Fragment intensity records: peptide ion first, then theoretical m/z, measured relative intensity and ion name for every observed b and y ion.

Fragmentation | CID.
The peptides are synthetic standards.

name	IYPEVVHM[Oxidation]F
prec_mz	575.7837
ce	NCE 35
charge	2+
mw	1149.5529
Mz 166.086 Int 1 <y1>
Mz 275.128 Int 1 <y4²⁺>
Mz 277.155 Int 15 <b2>
Mz 313.122 Int 1 <y2>
Mz 324.662 Int 1 <y5²⁺>
Mz 374.207 Int 1 <b3>
Mz 389.184 Int 1 <y6²⁺>
Mz 419.727 Int 1 <b7²⁺>
Mz 437.710 Int 100 <y7²⁺>
Mz 450.181 Int 4 <y3>
Mz 493.244 Int 4 <b8²⁺>
Mz 503.250 Int 1 <b4>
Mz 519.242 Int 2 <y8²⁺>
Mz 549.249 Int 3 <y4>
Mz 602.318 Int 1 <b5>
Mz 648.317 Int 2 <y5>
Mz 701.387 Int 3 <b6>
Mz 777.360 Int 1 <y6>
Mz 838.446 Int 1 <b7>
Mz 874.413 Int 51 <y7>
Mz 985.481 Int 1 <b8>
Mz 1037.476 Int 1 <y8>
END

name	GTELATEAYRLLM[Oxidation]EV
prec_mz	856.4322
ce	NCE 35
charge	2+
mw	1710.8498
Mz 247.129 Int 1 <y2>
Mz 288.119 Int 1 <b3>
Mz 394.164 Int 34 <y3>
Mz 401.203 Int 2 <b4>
Mz 470.252 Int 1 <y7²⁺>
Mz 472.240 Int 11 <b5>
Mz 507.248 Int 9 <y4>
Mz 546.770 Int 2 <b10²⁺>
Mz 570.292 Int 1 <y9²⁺>
Mz 573.288 Int 2 <b6>
Mz 603.312 Int 3 <b11²⁺>
Mz 620.332 Int 20 <y5>
Mz 656.334 Int 2 <y11²⁺>
Mz 659.854 Int 9 <b12²⁺>
Mz 702.330 Int 6 <b7>
Mz 712.876 Int 7 <y12²⁺>
Mz 733.371 Int 71 <b13²⁺>
Mz 773.368 Int 13 <b8>
Mz 776.433 Int 35 <y6>
Mz 777.398 Int 11 <y13²⁺>
Mz 797.893 Int 98 <b14²⁺>
Mz 827.921 Int 7 <y14²⁺>
Mz 936.431 Int 15 <b9>
Mz 939.497 Int 25 <y7>
Mz 1010.534 Int 15 <y8>
Mz 1092.532 Int 49 <b10>
Mz 1139.577 Int 8 <y9>
Mz 1205.616 Int 31 <b11>
Mz 1240.624 Int 24 <y10>
Mz 1311.661 Int 5 <y11>
Mz 1318.700 Int 100 <b12>
Mz 1424.745 Int 1 <y12>
Mz 1465.736 Int 23 <b13>
Mz 1594.778 Int 1 <b14>
Mz 1654.836 Int 1 <y14>
END

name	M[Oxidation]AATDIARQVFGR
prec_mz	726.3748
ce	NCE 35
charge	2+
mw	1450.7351
Mz 219.080 Int 2 <b2>
Mz 232.140 Int 2 <y2>
Mz 290.117 Int 2 <b3>
Mz 379.209 Int 4 <y3>
Mz 391.165 Int 1 <b4>
Mz 417.241 Int 2 <y7²⁺>
Mz 423.711 Int 1 <b8²⁺>
Mz 473.783 Int 100 <y8²⁺>
Mz 478.277 Int 4 <y4>
Mz 487.740 Int 4 <b9²⁺>
Mz 506.192 Int 6 <b5>
Mz 531.296 Int 7 <y9²⁺>
Mz 537.274 Int 2 <b10²⁺>
Mz 581.820 Int 3 <y10²⁺>
Mz 606.336 Int 9 <y5>
Mz 610.808 Int 3 <b11²⁺>
Mz 617.339 Int 4 <y11²⁺>
Mz 619.276 Int 10 <b6>
Mz 639.319 Int 3 <b12²⁺>
Mz 652.857 Int 5 <y12²⁺>
Mz 690.313 Int 12 <b7>
Mz 762.437 Int 1 <y6>
Mz 833.474 Int 2 <y7>
Mz 846.414 Int 4 <b8>
Mz 946.558 Int 9 <y8>
Mz 974.472 Int 2 <b9>
Mz 1061.585 Int 1 <y9>
Mz 1073.541 Int 6 <b10>
Mz 1162.633 Int 1 <y10>
Mz 1220.609 Int 2 <b11>
Mz 1277.631 Int 4 <b12>
Mz 1304.707 Int 2 <y12>
END

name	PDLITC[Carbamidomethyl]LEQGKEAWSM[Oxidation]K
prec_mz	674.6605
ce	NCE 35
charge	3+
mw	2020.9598
Mz 213.087 Int 11 <b2>
Mz 284.133 Int 1 <y4²⁺>
Mz 294.148 Int 2 <y2>
Mz 319.652 Int 1 <y5²⁺>
Mz 326.171 Int 19 <b3>
Mz 381.180 Int 3 <y3>
Mz 384.173 Int 1 <y6²⁺>
Mz 439.255 Int 10 <b4>
Mz 448.221 Int 1 <y7²⁺>
Mz 476.731 Int 2 <y8²⁺>
Mz 540.303 Int 7 <b5>
Mz 540.761 Int 7 <y9²⁺>
Mz 567.260 Int 10 <y4>
Mz 605.282 Int 5 <y10²⁺>
Mz 628.321 Int 3 <b11²⁺>
Mz 638.297 Int 11 <y5>
Mz 661.824 Int 6 <y11²⁺>
Mz 700.333 Int 4 <b6>
Mz 728.361 Int 5 <b13²⁺>
Mz 741.839 Int 19 <y12²⁺>
Mz 767.339 Int 7 <y6>
Mz 792.363 Int 100 <y13²⁺>
Mz 813.417 Int 4 <b7>
Mz 848.905 Int 51 <y14²⁺>
Mz 864.917 Int 3 <b15²⁺>
Mz 895.434 Int 2 <y7>
Mz 905.447 Int 65 <y15²⁺>
Mz 938.434 Int 7 <b16²⁺>
Mz 942.460 Int 4 <b8>
Mz 952.456 Int 4 <y8>
Mz 962.961 Int 37 <y16²⁺>
Mz 1070.519 Int 1 <b9>
Mz 1080.514 Int 1 <y9>
Mz 1127.540 Int 1 <b10>
Mz 1209.557 Int 1 <y10>
Mz 1255.635 Int 1 <b11>
Mz 1322.641 Int 1 <y11>
Mz 1455.715 Int 1 <b13>
Mz 1583.719 Int 1 <y13>
END

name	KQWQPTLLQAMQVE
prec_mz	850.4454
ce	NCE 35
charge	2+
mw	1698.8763
Mz 247.129 Int 1 <y2>
Mz 257.161 Int 1 <b2>
Mz 375.187 Int 4 <y3>
Mz 443.240 Int 6 <b3>
Mz 498.287 Int 2 <b8²⁺>
Mz 506.228 Int 4 <y4>
Mz 562.317 Int 1 <b9²⁺>
Mz 571.299 Int 22 <b4>
Mz 577.265 Int 3 <y5>
Mz 597.835 Int 4 <b10²⁺>
Mz 663.355 Int 8 <b11²⁺>
Mz 668.352 Int 2 <b5>
Mz 705.324 Int 9 <y6>
Mz 727.385 Int 28 <b12²⁺>
Mz 769.399 Int 11 <b6>
Mz 776.919 Int 100 <b13²⁺>
Mz 818.408 Int 16 <y7>
Mz 882.483 Int 18 <b7>
Mz 931.492 Int 2 <y8>
Mz 995.567 Int 24 <b8>
Mz 1032.539 Int 1 <y9>
Mz 1123.626 Int 16 <b9>
Mz 1129.592 Int 33 <y10>
Mz 1194.663 Int 13 <b10>
Mz 1257.651 Int 4 <y11>
Mz 1325.703 Int 19 <b11>
Mz 1443.730 Int 2 <y12>
Mz 1453.762 Int 5 <b12>
Mz 1552.830 Int 1 <b13>
Mz 1571.789 Int 1 <y13>
END

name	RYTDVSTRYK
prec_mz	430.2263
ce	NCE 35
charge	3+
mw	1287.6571
Mz 147.113 Int 5 <y1>
Mz 211.113 Int 1 <b3²⁺>
Mz 233.642 Int 1 <y3²⁺>
Mz 284.166 Int 2 <y4²⁺>
Mz 310.176 Int 2 <y2>
Mz 320.172 Int 2 <b2>
Mz 327.682 Int 17 <y5²⁺>
Mz 361.677 Int 3 <b6²⁺>
Mz 377.216 Int 100 <y6²⁺>
Mz 412.201 Int 23 <b7²⁺>
Mz 421.219 Int 41 <b3>
Mz 466.277 Int 3 <y3>
Mz 490.251 Int 6 <b8²⁺>
Mz 536.246 Int 76 <b4>
Mz 567.325 Int 18 <y4>
Mz 571.783 Int 21 <b9²⁺>
Mz 635.315 Int 8 <b5>
Mz 654.357 Int 17 <y5>
Mz 722.347 Int 1 <b6>
Mz 753.425 Int 1 <y6>
Mz 823.394 Int 1 <b7>
Mz 868.452 Int 1 <y7>
Mz 969.500 Int 1 <y8>
END

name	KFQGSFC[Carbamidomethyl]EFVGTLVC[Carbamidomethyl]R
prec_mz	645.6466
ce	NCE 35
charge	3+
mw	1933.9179
Mz 231.129 Int 1 <b4²⁺>
Mz 274.155 Int 1 <y4²⁺>
Mz 276.171 Int 3 <b2>
Mz 324.679 Int 3 <y5²⁺>
Mz 335.150 Int 14 <y2>
Mz 348.179 Int 1 <b6²⁺>
Mz 353.189 Int 4 <y6²⁺>
Mz 402.723 Int 3 <y7²⁺>
Mz 404.229 Int 6 <b3>
Mz 428.195 Int 2 <b7²⁺>
Mz 434.218 Int 84 <y3>
Mz 461.251 Int 3 <b4>
Mz 476.258 Int 3 <y8²⁺>
Mz 492.716 Int 5 <b8²⁺>
Mz 540.779 Int 4 <y9²⁺>
Mz 547.302 Int 21 <y4>
Mz 548.283 Int 12 <b5>
Mz 566.250 Int 35 <b9²⁺>
Mz 615.784 Int 100 <b10²⁺>
Mz 648.350 Int 1 <y5>
Mz 694.819 Int 9 <b12²⁺>
Mz 695.351 Int 15 <b6>
Mz 705.371 Int 86 <y6>
Mz 737.844 Int 8 <y12²⁺>
Mz 751.361 Int 69 <b13²⁺>
Mz 800.895 Int 13 <b14²⁺>
Mz 804.440 Int 14 <y7>
Mz 830.385 Int 4 <y14²⁺>
Mz 880.910 Int 8 <b15²⁺>
Mz 903.919 Int 4 <y15²⁺>
Mz 951.508 Int 3 <y8>
Mz 984.424 Int 9 <b8>
Mz 1080.551 Int 1 <y9>
Mz 1131.493 Int 8 <b9>
Mz 1230.561 Int 5 <b10>
Mz 1287.583 Int 1 <b11>
Mz 1388.630 Int 1 <b12>
Mz 1474.682 Int 1 <y12>
END

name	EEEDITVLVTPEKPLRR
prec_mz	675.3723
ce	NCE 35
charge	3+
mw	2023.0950
Mz 259.092 Int 1 <b2>
Mz 271.182 Int 1 <y4²⁺>
Mz 331.220 Int 1 <y2>
Mz 335.230 Int 2 <y5²⁺>
Mz 388.135 Int 1 <b3>
Mz 399.751 Int 1 <y6²⁺>
Mz 444.304 Int 1 <y3>
Mz 448.277 Int 10 <y7²⁺>
Mz 498.801 Int 20 <y8²⁺>
Mz 503.162 Int 1 <b4>
Mz 541.357 Int 1 <y4>
Mz 548.335 Int 21 <y9²⁺>
Mz 604.877 Int 62 <y10²⁺>
Mz 616.246 Int 2 <b5>
Mz 654.411 Int 31 <y11²⁺>
Mz 669.452 Int 10 <y5>
Mz 704.935 Int 100 <y12²⁺>
Mz 717.294 Int 1 <b6>
Mz 761.477 Int 15 <y13²⁺>
Mz 798.494 Int 3 <y6>
Mz 816.362 Int 1 <b7>
Mz 818.991 Int 13 <y14²⁺>
Mz 847.448 Int 1 <b15²⁺>
Mz 883.512 Int 15 <y15²⁺>
Mz 895.547 Int 1 <y7>
Mz 929.446 Int 1 <b8>
Mz 1028.515 Int 1 <b9>
END

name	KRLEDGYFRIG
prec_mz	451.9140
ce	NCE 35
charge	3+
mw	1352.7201
Mz 143.105 Int 1 <b2²⁺>
Mz 173.116 Int 1 <y3²⁺>
Mz 189.123 Int 5 <y2>
Mz 246.650 Int 8 <y4²⁺>
Mz 264.169 Int 3 <b4²⁺>
Mz 285.203 Int 2 <b2>
Mz 321.682 Int 28 <b5²⁺>
Mz 328.182 Int 10 <y5²⁺>
Mz 345.224 Int 18 <y3>
Mz 350.193 Int 3 <b6²⁺>
Mz 356.692 Int 1 <y6²⁺>
Mz 398.287 Int 1 <b3>
Mz 414.206 Int 41 <y7²⁺>
Mz 431.725 Int 18 <b7²⁺>
Mz 478.727 Int 1 <y8²⁺>
Mz 492.293 Int 100 <y4>
Mz 505.259 Int 1 <b8²⁺>
Mz 527.330 Int 5 <b4>
Mz 535.269 Int 1 <y9²⁺>
Mz 583.309 Int 6 <b9²⁺>
Mz 613.320 Int 7 <y10²⁺>
Mz 639.851 Int 3 <b10²⁺>
Mz 642.357 Int 5 <b5>
Mz 655.356 Int 12 <y5>
Mz 699.378 Int 3 <b6>
Mz 712.378 Int 27 <y6>
Mz 827.405 Int 7 <y7>
Mz 862.442 Int 1 <b7>
Mz 956.447 Int 1 <y8>
Mz 1009.510 Int 1 <b8>
END

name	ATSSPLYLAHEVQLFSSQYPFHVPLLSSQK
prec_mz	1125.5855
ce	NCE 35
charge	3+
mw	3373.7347
Mz 338.205 Int 1 <y6²⁺>
Mz 347.156 Int 1 <b4>
Mz 362.203 Int 2 <y3>
Mz 444.209 Int 1 <b5>
Mz 449.235 Int 7 <y4>
Mz 504.795 Int 3 <y9²⁺>
Mz 521.272 Int 1 <b10²⁺>
Mz 557.293 Int 1 <b6>
Mz 562.320 Int 6 <y5>
Mz 578.330 Int 1 <y10²⁺>
Mz 626.856 Int 15 <y11²⁺>
Mz 635.327 Int 1 <b12²⁺>
Mz 675.404 Int 3 <y6>
Mz 699.357 Int 4 <b13²⁺>
Mz 708.388 Int 14 <y12²⁺>
Mz 720.356 Int 2 <b7>
Mz 755.899 Int 6 <b14²⁺>
Mz 772.417 Int 71 <y13²⁺>
Mz 772.456 Int 71 <y7>
Mz 815.933 Int 8 <y14²⁺>
Mz 829.433 Int 4 <b15²⁺>
Mz 833.440 Int 2 <b8>
Mz 859.449 Int 10 <y15²⁺>
Mz 871.525 Int 18 <y8>
Mz 872.949 Int 9 <b16²⁺>
Mz 904.477 Int 2 <b9>
Mz 916.465 Int 2 <b17²⁺>
Mz 932.983 Int 11 <y16²⁺>
Mz 980.494 Int 4 <b18²⁺>
Mz 989.525 Int 7 <y17²⁺>
Mz 1008.584 Int 11 <y9>
Mz 1041.536 Int 9 <b10>
Mz 1053.555 Int 7 <y18²⁺>
Mz 1062.026 Int 19 <b19²⁺>
Mz 1103.089 Int 14 <y19²⁺>
Mz 1110.552 Int 2 <b20²⁺>
Mz 1155.652 Int 5 <y10>
Mz 1167.610 Int 14 <y20²⁺>
Mz 1170.579 Int 8 <b11>
Mz 1184.086 Int 1 <b21²⁺>
Mz 1236.140 Int 25 <y21²⁺>
Mz 1252.616 Int 100 <b22²⁺>
Mz 1252.705 Int 100 <y11>
Mz 1269.647 Int 12 <b12>
Mz 1271.658 Int 48 <y22²⁺>
Mz 1397.706 Int 10 <b13>
Mz 1409.732 Int 19 <y24²⁺>
Mz 1415.768 Int 15 <y12>
Mz 1507.276 Int 7 <b27²⁺>
Mz 1510.790 Int 11 <b14>
Mz 1543.827 Int 2 <y13>
Mz 1550.793 Int 2 <b28²⁺>
Mz 1558.316 Int 4 <y27²⁺>
Mz 1630.859 Int 4 <y14>
Mz 1652.356 Int 1 <y29²⁺>
Mz 1657.858 Int 8 <b15>
Mz 1717.891 Int 6 <y15>
Mz 1744.891 Int 2 <b16>
Mz 1831.922 Int 1 <b17>
Mz 1864.959 Int 2 <y16>
Mz 1959.981 Int 4 <b18>
Mz 1978.043 Int 1 <y17>
END

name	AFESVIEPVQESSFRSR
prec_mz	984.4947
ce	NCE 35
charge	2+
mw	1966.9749
Mz 348.155 Int 2 <b3>
Mz 418.252 Int 2 <y3>
Mz 435.187 Int 3 <b4>
Mz 498.746 Int 3 <y8²⁺>
Mz 534.256 Int 4 <b5>
Mz 548.281 Int 3 <y9²⁺>
Mz 565.320 Int 4 <y4>
Mz 596.807 Int 77 <y10²⁺>
Mz 647.340 Int 1 <b6>
Mz 652.353 Int 8 <y5>
Mz 661.328 Int 4 <y11²⁺>
Mz 717.870 Int 6 <y12²⁺>
Mz 739.385 Int 28 <y6>
Mz 767.405 Int 7 <y13²⁺>
Mz 776.383 Int 5 <b7>
Mz 810.921 Int 100 <y14²⁺>
Mz 868.427 Int 4 <y7>
Mz 873.435 Int 2 <b8>
Mz 875.442 Int 12 <y15²⁺>
Mz 948.976 Int 5 <y16²⁺>
Mz 972.504 Int 2 <b9>
Mz 996.486 Int 4 <y8>
Mz 1095.554 Int 1 <y9>
Mz 1100.562 Int 1 <b10>
Mz 1192.607 Int 50 <y10>
Mz 1229.605 Int 5 <b11>
Mz 1316.637 Int 1 <b12>
Mz 1321.650 Int 9 <y11>
Mz 1434.734 Int 7 <y12>
Mz 1533.802 Int 1 <y13>
Mz 1550.737 Int 1 <b14>
Mz 1620.834 Int 1 <y14>
Mz 1706.838 Int 7 <b15>
Mz 1749.877 Int 1 <y15>
Mz 1793.870 Int 8 <b16>
END

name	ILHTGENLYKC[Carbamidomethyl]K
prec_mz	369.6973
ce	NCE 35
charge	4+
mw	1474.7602
Mz 147.113 Int 1 <y1>
Mz 154.075 Int 1 <y2²⁺>
Mz 182.621 Int 1 <b3²⁺>
Mz 200.105 Int 1 <y4³⁺>
Mz 218.123 Int 1 <y3²⁺>
Mz 227.175 Int 1 <b2>
Mz 233.145 Int 1 <b4²⁺>
Mz 261.655 Int 1 <b5²⁺>
Mz 299.655 Int 1 <y4²⁺>
Mz 307.143 Int 1 <y2>
Mz 337.836 Int 1 <y8³⁺>
Mz 356.197 Int 1 <y5²⁺>
Mz 364.234 Int 2 <b3>
Mz 383.198 Int 1 <b7²⁺>
Mz 390.549 Int 1 <b10³⁺>
Mz 413.218 Int 2 <y6²⁺>
Mz 417.205 Int 10 <y10³⁺>
Mz 435.238 Int 1 <y3>
Mz 443.892 Int 1 <b11³⁺>
Mz 454.899 Int 100 <y11³⁺>
Mz 465.282 Int 1 <b4>
Mz 477.739 Int 2 <y7²⁺>
Mz 506.250 Int 5 <y8²⁺>
Mz 521.272 Int 1 <b9²⁺>
Mz 522.303 Int 1 <b5>
Mz 556.774 Int 5 <y9²⁺>
Mz 598.302 Int 1 <y4>
Mz 625.303 Int 1 <y10²⁺>
Mz 651.346 Int 1 <b6>
Mz 681.845 Int 1 <y11²⁺>
Mz 711.386 Int 1 <y5>
Mz 765.389 Int 1 <b7>
Mz 878.473 Int 1 <b8>
Mz 1041.536 Int 1 <b9>
END

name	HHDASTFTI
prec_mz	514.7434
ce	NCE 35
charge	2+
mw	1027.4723
Mz 231.098 Int 1 <b4²⁺>
Mz 233.150 Int 18 <y2>
Mz 275.125 Int 2 <b2>
Mz 325.138 Int 1 <b6²⁺>
Mz 380.218 Int 4 <y3>
Mz 390.152 Int 8 <b3>
Mz 398.672 Int 9 <b7²⁺>
Mz 446.214 Int 1 <y8²⁺>
Mz 449.196 Int 100 <b8²⁺>
Mz 461.189 Int 3 <b4>
Mz 481.266 Int 2 <y4>
Mz 548.221 Int 3 <b5>
Mz 568.298 Int 1 <y5>
Mz 639.335 Int 1 <y6>
Mz 649.269 Int 5 <b6>
Mz 754.362 Int 1 <y7>
Mz 796.337 Int 31 <b7>
Mz 891.421 Int 1 <y8>
Mz 897.385 Int 7 <b8>
END